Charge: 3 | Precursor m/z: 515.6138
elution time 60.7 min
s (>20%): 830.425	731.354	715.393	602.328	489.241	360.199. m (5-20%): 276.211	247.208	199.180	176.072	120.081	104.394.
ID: MGWKDIVLLEQGR
Chance of being right: 0.90
Formula: C69H113N19O19S
Intensity explained: 67%
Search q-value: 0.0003
Source protein: Pyruvate dehydrogenase phosphatase regulatory subunit, mitochondrial (PDPR, Q8NCN5)
Residues: 64-76
Taxon: Homo sapiens
Neutral mass: 1543.820 Da
Order not shown by the fragments: M1-I6, Q11-R13
Peak annotations: y4 (489.241), y5 (602.328), b7 (830.425), b6 (731.354), y3 (360.199)

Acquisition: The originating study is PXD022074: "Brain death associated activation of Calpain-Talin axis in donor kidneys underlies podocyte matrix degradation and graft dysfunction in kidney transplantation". Species of origin: Homo sapiens. The sample: run type: fraction series; material: kidney cortex biopsy, pooled; fraction: gel slice 08. The enzyme used for digestion was trypsin. MS used: Q Exactive HF.